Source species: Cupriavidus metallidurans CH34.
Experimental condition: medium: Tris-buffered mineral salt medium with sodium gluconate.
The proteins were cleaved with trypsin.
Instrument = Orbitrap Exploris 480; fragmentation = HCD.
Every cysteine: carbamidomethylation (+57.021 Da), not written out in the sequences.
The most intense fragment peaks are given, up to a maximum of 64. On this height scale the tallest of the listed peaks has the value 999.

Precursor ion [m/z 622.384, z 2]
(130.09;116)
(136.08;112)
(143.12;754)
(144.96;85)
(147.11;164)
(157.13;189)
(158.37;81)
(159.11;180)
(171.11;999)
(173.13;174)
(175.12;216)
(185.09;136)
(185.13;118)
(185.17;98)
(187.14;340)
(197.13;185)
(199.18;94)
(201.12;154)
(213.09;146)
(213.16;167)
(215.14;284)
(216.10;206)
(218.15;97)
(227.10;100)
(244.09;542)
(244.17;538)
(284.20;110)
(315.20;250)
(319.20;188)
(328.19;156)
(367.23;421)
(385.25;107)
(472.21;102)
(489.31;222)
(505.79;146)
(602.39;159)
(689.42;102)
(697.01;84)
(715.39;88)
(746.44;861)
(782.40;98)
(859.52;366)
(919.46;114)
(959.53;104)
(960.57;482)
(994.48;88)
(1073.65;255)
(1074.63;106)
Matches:
- AVLTIGSIGLTAK | confident, 99%
Modified residues: none
Monoisotopic mass: 1242.7547 Da
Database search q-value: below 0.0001
Protein match: D-isomer specific 2-hydroxyacid dehydrogenase, NAD-binding (Rmet_5796, Q1LB21)
Location: 71-83
Organism: Cupriavidus metallidurans
Measured neutral mass: 1242.753 Da
Identified fragments: 171.11 -> b2, 746.44 -> y8, 143.12 -> a2, 960.57 -> y10, 367.23 -> b4-H2O, 859.52 -> y9, 187.14 -> LT-CO internal, 215.14 -> LT internal, 1073.65 -> y11, 489.31 -> y5, 319.20 -> y3, 197.13 -> LT-H2O internal, 213.16 -> VL internal, 147.11 -> y1, 602.39 -> y6, 201.12 -> y2-NH3, 130.09 -> y1-NH3, 284.20 -> b3, 385.25 -> b4, 689.42 -> y7, 185.17 -> VL-CO internal, 218.15 -> y2